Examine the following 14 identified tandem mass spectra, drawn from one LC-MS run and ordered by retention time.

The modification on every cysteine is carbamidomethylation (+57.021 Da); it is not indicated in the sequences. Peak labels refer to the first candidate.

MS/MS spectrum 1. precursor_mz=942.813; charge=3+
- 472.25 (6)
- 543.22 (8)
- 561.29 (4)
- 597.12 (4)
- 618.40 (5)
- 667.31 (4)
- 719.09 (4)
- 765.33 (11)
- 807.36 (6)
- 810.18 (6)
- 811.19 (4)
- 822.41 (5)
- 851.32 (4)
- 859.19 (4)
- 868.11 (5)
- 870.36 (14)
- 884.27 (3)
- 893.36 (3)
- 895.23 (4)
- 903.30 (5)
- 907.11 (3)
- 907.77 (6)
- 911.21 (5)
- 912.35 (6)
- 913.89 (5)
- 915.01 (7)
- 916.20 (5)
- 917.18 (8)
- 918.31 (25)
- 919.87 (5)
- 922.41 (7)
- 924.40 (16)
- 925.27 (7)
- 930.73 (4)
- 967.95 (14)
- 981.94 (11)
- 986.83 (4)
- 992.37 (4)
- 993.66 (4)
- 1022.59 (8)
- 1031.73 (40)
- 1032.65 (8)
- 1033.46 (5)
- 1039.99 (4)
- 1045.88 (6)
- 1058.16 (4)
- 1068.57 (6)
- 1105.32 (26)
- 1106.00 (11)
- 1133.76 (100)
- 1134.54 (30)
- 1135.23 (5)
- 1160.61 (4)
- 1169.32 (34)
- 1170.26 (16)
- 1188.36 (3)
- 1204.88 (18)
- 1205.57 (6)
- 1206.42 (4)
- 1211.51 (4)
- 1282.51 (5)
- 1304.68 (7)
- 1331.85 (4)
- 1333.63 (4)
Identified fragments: 822.41 -> y7; 810.18 -> y15(2+); 918.31 -> y17(2+); 967.95 -> y18(2+); 1031.73 -> y19(2+); 1105.32 -> y20(2+); 1133.76 -> y21(2+); 1169.32 -> y22(2+); 1204.88 -> y23(2+); 870.36 -> y25(3+); 618.40 -> b7; 765.33 -> b8; 893.36 -> b9; 992.37 -> b10; 472.25 -> b5-H2O; 543.22 -> b6-H2O
Peptide call: SMAEAAGFQVTDLGIDVAIDTFVEKAK
Posterior probability: 90%
Mods: none; Chemical formula: C125H200N30O42S; Protein's organism: Eubacterium limosum

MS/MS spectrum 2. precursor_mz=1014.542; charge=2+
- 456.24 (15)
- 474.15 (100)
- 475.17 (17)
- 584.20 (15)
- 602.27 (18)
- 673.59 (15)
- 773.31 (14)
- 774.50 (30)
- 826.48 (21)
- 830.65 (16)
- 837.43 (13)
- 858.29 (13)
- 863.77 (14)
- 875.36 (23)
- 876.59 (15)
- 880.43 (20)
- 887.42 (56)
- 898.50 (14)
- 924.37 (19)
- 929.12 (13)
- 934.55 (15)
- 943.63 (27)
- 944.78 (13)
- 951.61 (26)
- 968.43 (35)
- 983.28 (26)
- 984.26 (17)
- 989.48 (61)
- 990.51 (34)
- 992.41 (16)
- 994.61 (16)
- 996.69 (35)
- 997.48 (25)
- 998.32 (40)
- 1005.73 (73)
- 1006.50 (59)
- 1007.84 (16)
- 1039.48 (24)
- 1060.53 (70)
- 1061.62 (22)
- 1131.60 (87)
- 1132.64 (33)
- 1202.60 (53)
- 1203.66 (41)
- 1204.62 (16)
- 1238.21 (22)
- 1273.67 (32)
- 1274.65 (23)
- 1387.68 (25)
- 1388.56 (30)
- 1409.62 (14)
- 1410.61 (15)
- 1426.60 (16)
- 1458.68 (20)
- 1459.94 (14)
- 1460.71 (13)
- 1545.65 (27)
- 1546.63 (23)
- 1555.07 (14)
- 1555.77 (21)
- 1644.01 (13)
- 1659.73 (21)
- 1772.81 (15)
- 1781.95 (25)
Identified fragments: 474.15 -> y4; 602.27 -> y5; 774.50 -> y7; 875.36 -> y8; 989.48 -> y9; 1060.53 -> y10; 1131.60 -> y11; 1202.60 -> y12; 1273.67 -> y13; 1387.68 -> y14; 1458.68 -> y15; 1545.65 -> y16; 773.31 -> y16(2+); 1659.73 -> y17; 830.65 -> y17(2+); 1772.81 -> y18; 887.42 -> y18(2+); 943.63 -> y19(2+); 826.48 -> b9; 968.43 -> b11; 1039.48 -> b12; 1426.60 -> b16; 456.24 -> y4-H2O; 880.43 -> b10-NH3; 1409.62 -> b16-NH3; 1005.73 -> prec-H2O(2+); 475.17 -> y4 M+1; 990.51 -> y9 M+1; 1061.62 -> y10 M+1; 1132.64 -> y11 M+1; 1203.66 -> y12 M+1; 1274.65 -> y13 M+1; 1410.61 -> b16-NH3 M+1; 1546.63 -> y16 M+1
Peptide call: AAILNSANAAAANTTAKPETK
Posterior probability: 99%
Mods: none; Chemical formula: C85H146N26O31; Protein's organism: Eubacterium limosum

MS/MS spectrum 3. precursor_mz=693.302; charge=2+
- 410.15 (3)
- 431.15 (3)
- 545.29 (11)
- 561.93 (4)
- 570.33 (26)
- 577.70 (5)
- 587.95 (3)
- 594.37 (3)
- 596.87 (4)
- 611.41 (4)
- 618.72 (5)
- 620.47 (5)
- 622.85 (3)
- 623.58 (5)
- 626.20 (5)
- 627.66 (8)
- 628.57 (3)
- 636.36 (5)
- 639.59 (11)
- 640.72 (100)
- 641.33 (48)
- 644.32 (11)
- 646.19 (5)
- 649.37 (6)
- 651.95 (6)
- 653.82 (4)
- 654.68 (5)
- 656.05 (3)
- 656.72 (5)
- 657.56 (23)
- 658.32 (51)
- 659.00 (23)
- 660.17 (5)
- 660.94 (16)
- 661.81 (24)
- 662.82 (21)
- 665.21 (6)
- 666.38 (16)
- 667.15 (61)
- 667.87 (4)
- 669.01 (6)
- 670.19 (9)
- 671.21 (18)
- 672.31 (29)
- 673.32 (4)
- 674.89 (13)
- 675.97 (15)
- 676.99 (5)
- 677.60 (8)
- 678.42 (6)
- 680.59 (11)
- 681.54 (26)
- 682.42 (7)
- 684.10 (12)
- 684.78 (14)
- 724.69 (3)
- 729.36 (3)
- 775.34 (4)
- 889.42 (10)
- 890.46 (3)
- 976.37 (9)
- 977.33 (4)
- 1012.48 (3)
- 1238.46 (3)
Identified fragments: 431.15 -> y3; 545.29 -> y4; 644.32 -> y5; 775.34 -> y6; 889.42 -> y7; 976.37 -> y8; 570.33 -> y9(2+); 410.15 -> b3; 684.10 -> prec-H2O(2+); 890.46 -> y7 M+1; 977.33 -> y8 M+1
Peptide call: MDYSNMVNFHK
Posterior probability: 90%
Mods: none; Chemical formula: C60H88N16O18S2; Protein's organism: Eubacterium limosum

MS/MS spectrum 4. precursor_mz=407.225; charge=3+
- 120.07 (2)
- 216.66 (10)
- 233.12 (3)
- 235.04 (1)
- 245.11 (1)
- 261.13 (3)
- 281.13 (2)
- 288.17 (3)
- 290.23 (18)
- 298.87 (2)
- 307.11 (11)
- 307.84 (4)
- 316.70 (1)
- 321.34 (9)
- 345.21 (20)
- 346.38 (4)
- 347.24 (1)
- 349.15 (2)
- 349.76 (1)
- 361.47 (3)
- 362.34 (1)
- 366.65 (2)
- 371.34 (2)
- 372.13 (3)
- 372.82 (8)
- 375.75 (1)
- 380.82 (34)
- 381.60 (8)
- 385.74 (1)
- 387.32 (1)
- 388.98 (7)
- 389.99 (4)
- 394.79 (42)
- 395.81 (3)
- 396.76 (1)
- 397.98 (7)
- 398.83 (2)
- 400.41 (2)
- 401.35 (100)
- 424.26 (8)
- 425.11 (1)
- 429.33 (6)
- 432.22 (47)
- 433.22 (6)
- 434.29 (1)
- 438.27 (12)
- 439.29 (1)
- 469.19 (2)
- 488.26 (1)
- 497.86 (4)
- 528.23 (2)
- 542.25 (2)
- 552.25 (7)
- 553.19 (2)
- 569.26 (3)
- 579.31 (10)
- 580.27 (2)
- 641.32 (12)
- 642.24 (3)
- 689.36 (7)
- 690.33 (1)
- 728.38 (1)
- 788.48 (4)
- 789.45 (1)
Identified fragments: 288.17 -> y2; 345.21 -> y3; 432.22 -> y4; 216.66 -> y4(2+); 579.31 -> y5; 290.23 -> y5(2+); 528.23 -> b5; 641.32 -> b6; 321.34 -> b6(2+); 788.48 -> b7; 394.79 -> b7(2+); 438.27 -> b8(2+); 401.35 -> prec-H2O(3+); 120.07 -> Imm-F; 433.22 -> y4 M+1; 580.27 -> y5 M+1; 642.24 -> b6 M+1; 789.45 -> b7 M+1
Peptide call: VGHAYLFSGIR
Posterior probability: 99%
Mods: none; Chemical formula: C57H86N16O14

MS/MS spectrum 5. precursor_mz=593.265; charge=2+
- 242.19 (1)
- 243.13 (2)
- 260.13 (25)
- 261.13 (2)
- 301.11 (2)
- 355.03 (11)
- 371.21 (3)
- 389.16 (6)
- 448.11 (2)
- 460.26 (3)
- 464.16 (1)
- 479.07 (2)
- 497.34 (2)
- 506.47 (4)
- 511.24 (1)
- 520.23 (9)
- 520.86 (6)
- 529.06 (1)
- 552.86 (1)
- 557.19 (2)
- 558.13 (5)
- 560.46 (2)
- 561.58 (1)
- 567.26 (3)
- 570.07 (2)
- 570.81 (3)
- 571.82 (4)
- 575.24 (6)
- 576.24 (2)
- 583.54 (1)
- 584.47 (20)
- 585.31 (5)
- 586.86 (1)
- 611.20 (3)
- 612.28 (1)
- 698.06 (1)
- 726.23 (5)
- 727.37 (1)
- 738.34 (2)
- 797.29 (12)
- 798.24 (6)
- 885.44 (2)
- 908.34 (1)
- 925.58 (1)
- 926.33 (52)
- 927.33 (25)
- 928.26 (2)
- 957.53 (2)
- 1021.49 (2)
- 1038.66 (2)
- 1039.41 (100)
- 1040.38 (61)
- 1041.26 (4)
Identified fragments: 260.13 -> y2; 389.16 -> y3; 460.26 -> y4; 575.24 -> y5; 611.20 -> b4; 726.23 -> b5; 797.29 -> b6; 926.33 -> b7; 1039.41 -> b8; 520.23 -> b8(2+); 243.13 -> y2-NH3; 371.21 -> y3-H2O; 557.19 -> y5-H2O; 558.13 -> y5-NH3; 1021.49 -> b8-H2O; 584.47 -> prec-H2O(2+); 576.24 -> y5 M+1; 612.28 -> b4 M+1; 727.37 -> b5 M+1; 798.24 -> b6 M+1; 927.33 -> b7 M+1; 1040.38 -> b8 M+1
Peptide call: YHFYDAELQ
Posterior probability: 99%
Mods: none; Chemical formula: C56H72N12O17

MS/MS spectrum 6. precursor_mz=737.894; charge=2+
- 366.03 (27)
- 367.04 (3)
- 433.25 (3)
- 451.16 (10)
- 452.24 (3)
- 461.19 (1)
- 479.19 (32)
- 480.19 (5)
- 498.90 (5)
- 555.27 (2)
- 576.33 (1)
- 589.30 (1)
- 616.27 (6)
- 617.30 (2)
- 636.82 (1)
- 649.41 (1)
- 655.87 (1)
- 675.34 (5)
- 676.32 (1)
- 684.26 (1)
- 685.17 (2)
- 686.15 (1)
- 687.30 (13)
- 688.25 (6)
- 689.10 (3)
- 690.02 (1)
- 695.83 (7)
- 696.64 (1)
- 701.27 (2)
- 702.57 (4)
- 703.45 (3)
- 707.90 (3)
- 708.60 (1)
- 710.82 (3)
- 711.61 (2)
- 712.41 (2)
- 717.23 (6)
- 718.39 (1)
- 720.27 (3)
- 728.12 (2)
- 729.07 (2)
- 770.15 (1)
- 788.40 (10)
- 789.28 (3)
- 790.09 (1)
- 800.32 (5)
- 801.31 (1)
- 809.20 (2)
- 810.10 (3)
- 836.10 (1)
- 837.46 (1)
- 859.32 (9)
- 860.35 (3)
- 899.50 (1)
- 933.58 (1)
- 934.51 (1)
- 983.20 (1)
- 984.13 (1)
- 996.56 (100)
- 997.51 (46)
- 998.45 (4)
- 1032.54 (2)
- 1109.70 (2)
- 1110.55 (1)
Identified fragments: 616.27 -> y6; 687.30 -> y7; 800.32 -> y8; 996.56 -> y10; 498.90 -> y10(2+); 555.27 -> y11(2+); 366.03 -> b3; 479.19 -> b4; 675.34 -> b6; 788.40 -> b7; 859.32 -> b8; 451.16 -> a4; 367.04 -> b3 M+1; 480.19 -> b4 M+1; 617.30 -> y6 M+1; 676.32 -> b6 M+1; 688.25 -> y7 M+1; 789.28 -> b7 M+1; 801.31 -> y8 M+1; 860.35 -> b8 M+1; 997.51 -> y10 M+1
Peptide call: SDYIPVIAPIGSDK
Posterior probability: 99%
Mods: none; Chemical formula: C67H107N15O22; Protein's organism: Eubacterium limosum

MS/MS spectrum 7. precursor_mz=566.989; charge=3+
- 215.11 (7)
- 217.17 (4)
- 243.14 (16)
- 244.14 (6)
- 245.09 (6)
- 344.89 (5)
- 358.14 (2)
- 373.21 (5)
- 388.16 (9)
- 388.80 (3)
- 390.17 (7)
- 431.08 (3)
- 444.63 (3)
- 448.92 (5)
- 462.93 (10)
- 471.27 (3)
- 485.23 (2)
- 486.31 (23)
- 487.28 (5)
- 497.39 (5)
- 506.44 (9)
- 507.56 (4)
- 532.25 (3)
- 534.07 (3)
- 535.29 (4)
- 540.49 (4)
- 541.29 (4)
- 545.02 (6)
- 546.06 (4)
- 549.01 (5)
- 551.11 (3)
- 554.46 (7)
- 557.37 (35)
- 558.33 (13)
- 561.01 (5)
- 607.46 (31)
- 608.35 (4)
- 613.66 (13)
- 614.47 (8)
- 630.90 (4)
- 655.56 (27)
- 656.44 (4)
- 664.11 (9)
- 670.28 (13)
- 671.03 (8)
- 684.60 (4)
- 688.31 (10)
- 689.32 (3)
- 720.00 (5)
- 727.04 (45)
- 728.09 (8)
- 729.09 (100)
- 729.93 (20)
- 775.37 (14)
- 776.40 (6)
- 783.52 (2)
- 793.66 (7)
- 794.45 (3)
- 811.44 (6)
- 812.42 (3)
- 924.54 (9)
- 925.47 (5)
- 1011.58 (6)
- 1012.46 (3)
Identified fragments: 373.21 -> y3; 486.31 -> y4; 557.37 -> y5; 688.31 -> y6; 775.37 -> y7; 388.16 -> y7(2+); 655.56 -> y12(2+); 729.09 -> y13(2+); 243.14 -> b2; 390.17 -> b3; 811.44 -> b7; 924.54 -> b8; 462.93 -> b8(2+); 1011.58 -> b9; 506.44 -> b9(2+); 607.46 -> b11(2+); 664.11 -> b12(2+); 670.28 -> y6-H2O; 215.11 -> a2; 558.33 -> y5 M+1; 689.32 -> y6 M+1; 776.40 -> y7 M+1; 812.42 -> b7 M+1; 925.47 -> b8 M+1; 1012.46 -> b9 M+1
Peptide call: IEFPKPVISMAIEPK
Posterior probability: 99%
Mods: none; Chemical formula: C80H131N17O21S

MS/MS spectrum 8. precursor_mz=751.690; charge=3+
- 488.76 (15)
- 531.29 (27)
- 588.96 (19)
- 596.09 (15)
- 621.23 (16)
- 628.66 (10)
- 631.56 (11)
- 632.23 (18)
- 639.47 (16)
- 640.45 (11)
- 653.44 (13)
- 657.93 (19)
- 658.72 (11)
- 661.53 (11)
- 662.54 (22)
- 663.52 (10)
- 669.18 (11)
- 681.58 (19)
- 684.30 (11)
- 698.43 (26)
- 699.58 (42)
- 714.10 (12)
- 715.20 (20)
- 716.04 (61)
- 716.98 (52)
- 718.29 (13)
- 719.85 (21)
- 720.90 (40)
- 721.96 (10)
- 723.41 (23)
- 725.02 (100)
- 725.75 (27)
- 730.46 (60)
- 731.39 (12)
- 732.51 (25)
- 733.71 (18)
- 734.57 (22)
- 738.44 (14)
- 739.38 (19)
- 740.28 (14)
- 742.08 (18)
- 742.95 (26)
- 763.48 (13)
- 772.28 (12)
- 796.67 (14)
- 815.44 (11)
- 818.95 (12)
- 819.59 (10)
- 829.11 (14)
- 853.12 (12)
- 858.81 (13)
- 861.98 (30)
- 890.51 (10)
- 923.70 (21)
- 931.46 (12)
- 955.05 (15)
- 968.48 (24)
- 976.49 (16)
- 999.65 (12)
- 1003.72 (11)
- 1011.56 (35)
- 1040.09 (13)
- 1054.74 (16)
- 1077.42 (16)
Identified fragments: 531.29 -> y5; 976.49 -> y8; 639.47 -> b11(2+); 732.51 -> b12(2+); 796.67 -> b13(2+); 861.98 -> b14(2+); 890.51 -> b15(2+); 955.05 -> b16(2+); 1011.56 -> b17(2+); 1040.09 -> b18(2+); 588.96 -> y10(2+) or b10(2+); 1077.42 -> y9 or b9
Peptide call: LRECFNAADVTWQMGELGR
Posterior probability: 99%
Mods: only the fixed ones; Chemical formula: C96H149N29O30S2

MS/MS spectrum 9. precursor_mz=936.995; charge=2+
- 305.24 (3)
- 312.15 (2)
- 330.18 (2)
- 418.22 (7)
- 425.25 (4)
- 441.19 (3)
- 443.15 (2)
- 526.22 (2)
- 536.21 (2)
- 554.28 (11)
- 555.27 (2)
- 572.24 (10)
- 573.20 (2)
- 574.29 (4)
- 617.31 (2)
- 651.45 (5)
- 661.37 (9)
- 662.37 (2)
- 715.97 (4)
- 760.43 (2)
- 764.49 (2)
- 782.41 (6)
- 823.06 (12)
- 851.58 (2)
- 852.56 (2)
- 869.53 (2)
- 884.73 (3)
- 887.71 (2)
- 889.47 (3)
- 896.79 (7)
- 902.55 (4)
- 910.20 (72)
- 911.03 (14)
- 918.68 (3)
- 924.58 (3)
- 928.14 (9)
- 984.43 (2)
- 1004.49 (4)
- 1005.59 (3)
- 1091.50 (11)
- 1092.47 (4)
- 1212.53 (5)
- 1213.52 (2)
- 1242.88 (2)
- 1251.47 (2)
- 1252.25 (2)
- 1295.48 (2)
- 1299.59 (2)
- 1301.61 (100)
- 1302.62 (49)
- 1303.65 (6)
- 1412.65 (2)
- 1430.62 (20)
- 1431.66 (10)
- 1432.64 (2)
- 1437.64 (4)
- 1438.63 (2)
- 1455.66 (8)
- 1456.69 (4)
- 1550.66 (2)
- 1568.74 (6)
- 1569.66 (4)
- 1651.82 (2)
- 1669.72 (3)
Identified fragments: 305.24 -> y3; 418.22 -> y4; 574.29 -> y6; 661.37 -> y7; 760.43 -> y8; 889.47 -> y9; 1004.49 -> y10; 1091.50 -> y11; 1301.61 -> y13; 1430.62 -> y14; 715.97 -> y14(2+); 823.06 -> y16(2+); 330.18 -> b3; 572.24 -> b5; 782.41 -> b7; 869.53 -> b8; 984.43 -> b9; 1212.53 -> b11; 1299.59 -> b12; 1455.66 -> b14; 1568.74 -> b15; 1669.72 -> b16; 1412.65 -> y14-H2O; 312.15 -> b3-H2O; 425.25 -> b4-H2O; 554.28 -> b5-H2O; 764.49 -> b7-H2O; 1437.64 -> b14-H2O; 1550.66 -> b15-H2O; 1651.82 -> b16-H2O; 928.14 -> prec-H2O(2+); 555.27 -> b5-H2O M+1; 573.20 -> b5 M+1; 662.37 -> y7 M+1; 1005.59 -> y10 M+1; 1092.47 -> y11 M+1; 1213.52 -> b11 M+1; 1302.62 -> y13 M+1; 1431.66 -> y14 M+1; 1456.69 -> b14 M+1; 1569.66 -> b15 M+1
Peptide call: VETIEPISDEVSGVITGK
Posterior probability: 99%
Mods: none; Chemical formula: C81H137N19O31; Protein's organism: Eubacterium limosum

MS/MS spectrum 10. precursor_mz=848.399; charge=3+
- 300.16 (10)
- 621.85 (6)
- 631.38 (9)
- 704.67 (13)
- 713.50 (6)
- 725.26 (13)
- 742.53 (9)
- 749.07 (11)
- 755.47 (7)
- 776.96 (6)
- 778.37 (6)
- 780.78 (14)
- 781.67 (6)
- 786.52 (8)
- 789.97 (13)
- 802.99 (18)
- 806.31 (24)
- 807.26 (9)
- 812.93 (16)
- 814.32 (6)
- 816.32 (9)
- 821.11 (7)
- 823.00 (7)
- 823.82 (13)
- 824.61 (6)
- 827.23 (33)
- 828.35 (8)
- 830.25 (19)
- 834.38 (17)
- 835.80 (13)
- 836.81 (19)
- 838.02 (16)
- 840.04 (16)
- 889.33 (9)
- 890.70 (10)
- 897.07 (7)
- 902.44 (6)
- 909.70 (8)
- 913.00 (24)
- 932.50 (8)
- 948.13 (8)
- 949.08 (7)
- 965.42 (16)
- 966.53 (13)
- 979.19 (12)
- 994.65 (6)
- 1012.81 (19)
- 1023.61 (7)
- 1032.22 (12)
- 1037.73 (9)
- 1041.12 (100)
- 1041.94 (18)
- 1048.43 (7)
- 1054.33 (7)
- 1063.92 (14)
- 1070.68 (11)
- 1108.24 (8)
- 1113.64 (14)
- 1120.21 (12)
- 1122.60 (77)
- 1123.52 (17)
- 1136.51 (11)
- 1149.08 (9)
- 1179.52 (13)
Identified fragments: 834.38 -> y8; 965.42 -> y9; 1179.52 -> y11; 704.67 -> y13(2+); 840.04 -> y15(2+); 890.70 -> y16(2+); 948.13 -> y17(2+); 1012.81 -> y18(2+); 1041.12 -> y19(2+); 1122.60 -> y20(2+); 786.52 -> y21(3+); 300.16 -> b3; 1136.51 -> b10; 789.97 -> b14(2+); 913.00 -> b16(2+); 1063.92 -> b19(2+); 1120.21 -> b20(2+); 816.32 -> y8-H2O
Peptide call: DALYGEDTDRPMTLMDMAVIGTK
Posterior probability: 99%
Mods: none; Chemical formula: C107H175N27O38S3

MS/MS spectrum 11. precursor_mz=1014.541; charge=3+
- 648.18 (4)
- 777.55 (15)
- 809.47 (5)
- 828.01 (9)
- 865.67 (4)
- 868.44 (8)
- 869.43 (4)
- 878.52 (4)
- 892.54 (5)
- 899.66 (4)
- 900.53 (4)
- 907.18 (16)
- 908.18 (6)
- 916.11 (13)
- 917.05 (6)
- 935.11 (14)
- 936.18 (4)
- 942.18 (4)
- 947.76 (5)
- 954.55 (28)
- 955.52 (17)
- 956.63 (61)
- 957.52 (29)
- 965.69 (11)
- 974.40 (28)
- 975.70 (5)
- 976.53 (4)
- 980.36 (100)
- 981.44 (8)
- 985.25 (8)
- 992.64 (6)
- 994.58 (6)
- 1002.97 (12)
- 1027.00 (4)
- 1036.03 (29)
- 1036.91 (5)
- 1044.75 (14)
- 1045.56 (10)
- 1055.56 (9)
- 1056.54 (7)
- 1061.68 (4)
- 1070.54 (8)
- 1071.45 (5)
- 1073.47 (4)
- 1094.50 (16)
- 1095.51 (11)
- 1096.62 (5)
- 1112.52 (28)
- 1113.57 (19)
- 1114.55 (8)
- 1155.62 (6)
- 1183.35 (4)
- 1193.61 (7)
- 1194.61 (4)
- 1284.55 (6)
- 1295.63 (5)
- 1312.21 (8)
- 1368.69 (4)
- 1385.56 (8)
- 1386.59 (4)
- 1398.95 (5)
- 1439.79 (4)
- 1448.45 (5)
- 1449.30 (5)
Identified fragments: 954.55 -> y9; 1055.56 -> y10; 1112.52 -> y11; 1070.54 -> y21(2+); 974.40 -> b9; 1073.47 -> b10; 916.11 -> b17(2+); 965.69 -> b18(2+); 1044.75 -> b20(2+); 1094.50 -> y11-H2O; 1193.61 -> y12-H2O; 1295.63 -> y13-NH3; 907.18 -> b17-H2O(2+); 956.63 -> b18-H2O(2+); 955.52 -> y9 M+1; 1056.54 -> y10 M+1; 1095.51 -> y11-H2O M+1; 1113.57 -> y11 M+1
Peptide call: DIAFDEVLAVNKDGELTVGTPVVENAVVK
Posterior probability: 90%
Mods: none; Chemical formula: C135H221N33O46; Protein's organism: Eubacterium limosum

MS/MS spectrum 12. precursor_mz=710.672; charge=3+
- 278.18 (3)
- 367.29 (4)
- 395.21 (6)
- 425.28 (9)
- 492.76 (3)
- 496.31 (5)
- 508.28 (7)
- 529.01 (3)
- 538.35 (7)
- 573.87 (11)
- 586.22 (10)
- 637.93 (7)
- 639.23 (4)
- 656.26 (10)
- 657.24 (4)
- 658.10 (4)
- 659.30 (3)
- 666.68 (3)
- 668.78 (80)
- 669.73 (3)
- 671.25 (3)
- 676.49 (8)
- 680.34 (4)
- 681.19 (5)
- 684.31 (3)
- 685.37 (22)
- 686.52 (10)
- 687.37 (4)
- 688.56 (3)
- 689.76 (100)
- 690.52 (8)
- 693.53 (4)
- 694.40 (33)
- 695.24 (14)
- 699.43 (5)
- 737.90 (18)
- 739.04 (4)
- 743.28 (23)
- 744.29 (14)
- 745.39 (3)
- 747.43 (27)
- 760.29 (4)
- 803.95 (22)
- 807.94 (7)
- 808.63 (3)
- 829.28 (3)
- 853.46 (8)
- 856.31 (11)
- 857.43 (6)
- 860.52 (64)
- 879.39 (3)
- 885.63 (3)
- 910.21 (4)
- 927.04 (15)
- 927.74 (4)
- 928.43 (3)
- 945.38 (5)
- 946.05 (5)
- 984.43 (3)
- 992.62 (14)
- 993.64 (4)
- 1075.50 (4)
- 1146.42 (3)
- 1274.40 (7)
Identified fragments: 278.18 -> y2; 425.28 -> y3; 496.31 -> y4; 656.26 -> y5; 743.28 -> y6; 856.31 -> y7; 984.43 -> y8; 760.29 -> b7; 1075.50 -> b10; 538.35 -> b10(2+); 1146.42 -> b11; 573.87 -> b11(2+); 637.93 -> b12(2+); 694.40 -> b13(2+); 737.90 -> b14(2+); 853.46 -> b16(2+); 927.04 -> b17(2+); 992.62 -> b18(2+); 639.23 -> y5-NH3; 671.25 -> b6-H2O; 685.37 -> b13-H2O(2+); 657.24 -> y5 M+1; 744.29 -> y6 M+1
Peptide call: YQVQAVADEAAQISCAFMK
Posterior probability: 99%
Mods: only the fixed ones; Chemical formula: C92H144N24O30S2

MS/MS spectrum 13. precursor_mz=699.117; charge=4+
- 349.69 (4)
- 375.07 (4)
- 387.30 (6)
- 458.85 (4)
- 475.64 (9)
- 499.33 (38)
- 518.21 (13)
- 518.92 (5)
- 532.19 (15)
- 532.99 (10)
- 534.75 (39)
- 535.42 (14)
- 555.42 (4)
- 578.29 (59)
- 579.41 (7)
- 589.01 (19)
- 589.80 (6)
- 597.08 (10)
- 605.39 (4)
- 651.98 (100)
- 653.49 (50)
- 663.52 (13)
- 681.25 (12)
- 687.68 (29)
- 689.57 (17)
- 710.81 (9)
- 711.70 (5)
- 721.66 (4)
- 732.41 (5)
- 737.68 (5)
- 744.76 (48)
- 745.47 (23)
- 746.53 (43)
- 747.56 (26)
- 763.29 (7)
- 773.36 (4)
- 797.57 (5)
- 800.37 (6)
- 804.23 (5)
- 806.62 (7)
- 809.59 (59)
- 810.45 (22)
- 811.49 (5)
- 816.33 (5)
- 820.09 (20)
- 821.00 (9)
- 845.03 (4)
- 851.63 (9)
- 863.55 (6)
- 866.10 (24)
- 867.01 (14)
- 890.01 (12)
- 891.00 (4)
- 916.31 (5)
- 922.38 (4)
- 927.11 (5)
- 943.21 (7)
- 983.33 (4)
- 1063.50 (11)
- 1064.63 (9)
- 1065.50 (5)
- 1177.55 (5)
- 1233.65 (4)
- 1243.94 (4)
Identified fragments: 349.69 -> y7(2+); 499.33 -> y10(2+); 534.75 -> y11(2+); 651.98 -> y13(2+); 687.68 -> y14(2+); 744.76 -> y15(2+); 809.59 -> y16(2+); 866.10 -> y17(2+); 475.64 -> b8(2+); 1063.50 -> b9; 532.19 -> b9(2+); 589.01 -> b10(2+); 653.49 -> b11(2+); 710.81 -> b12(2+); 746.53 -> b13(2+); 820.09 -> b14(2+); 863.55 -> b15(2+); 890.01 -> b16-H2O(2+); 1064.63 -> b9 M+1
Peptide call: LEVNHELDILEDAFSAGIEALKPGGR
Posterior probability: 90%
Mods: none; Chemical formula: C123H197N33O41; Protein's organism: Eubacterium limosum

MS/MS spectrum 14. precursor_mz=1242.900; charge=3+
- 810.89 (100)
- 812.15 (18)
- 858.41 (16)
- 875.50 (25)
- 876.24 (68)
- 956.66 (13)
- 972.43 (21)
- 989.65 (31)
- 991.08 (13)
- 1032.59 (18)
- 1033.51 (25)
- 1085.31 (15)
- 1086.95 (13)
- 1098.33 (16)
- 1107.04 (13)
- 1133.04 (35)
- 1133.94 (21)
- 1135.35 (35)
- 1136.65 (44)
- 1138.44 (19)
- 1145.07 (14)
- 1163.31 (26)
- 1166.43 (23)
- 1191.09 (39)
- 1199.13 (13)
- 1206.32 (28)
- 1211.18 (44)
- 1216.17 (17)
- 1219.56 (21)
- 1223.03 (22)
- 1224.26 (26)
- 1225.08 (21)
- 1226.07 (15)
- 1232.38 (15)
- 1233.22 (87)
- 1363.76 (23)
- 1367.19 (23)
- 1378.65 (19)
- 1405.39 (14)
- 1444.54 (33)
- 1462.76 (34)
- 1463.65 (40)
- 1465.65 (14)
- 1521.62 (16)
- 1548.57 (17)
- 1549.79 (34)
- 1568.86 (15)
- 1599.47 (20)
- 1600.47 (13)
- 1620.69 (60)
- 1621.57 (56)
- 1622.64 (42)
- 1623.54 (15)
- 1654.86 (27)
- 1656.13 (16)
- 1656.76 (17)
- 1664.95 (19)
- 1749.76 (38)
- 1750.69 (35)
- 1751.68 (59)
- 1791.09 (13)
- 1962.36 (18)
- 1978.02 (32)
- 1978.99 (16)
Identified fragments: 972.43 -> y8; 1135.35 -> y9; 1620.69 -> y13; 810.89 -> y13(2+); 1749.76 -> y14; 1133.04 -> y19(2+); 1233.22 -> y21(2+); 1548.57 -> y27(2+); 1599.47 -> y28(2+); 1656.13 -> y29(2+); 1363.76 -> b13; 1462.76 -> b14; 1978.02 -> b19; 1791.09 -> b32(2+); 1224.26 -> y21-H2O(2+); 875.50 -> b17(2+) or y14(2+); 989.65 -> y16(2+) or b19(2+); 1621.57 -> y13 M+1; 1750.69 -> y14 M+1; 1978.99 -> b19 M+1
Peptide call: GFLVLTGEADMQTVAESEVEPDCIYDSLYEMSK
Posterior probability: 90%
Mods: only the fixed ones; Chemical formula: C161H248N36O59S3

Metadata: The sample was prepared from Eubacterium limosum. Sample details: strain: ATCC 8486; genome: CP019962.1; material: cells; treatment: gamma-butyrobetaine as growth substrate; dose: 50 mM; medium: defined anaerobic low salt medium. Protease: trypsin. Source instrument: Orbitrap Fusion. Low-resolution MS/MS; allow 0.5 m/z on fragment masses.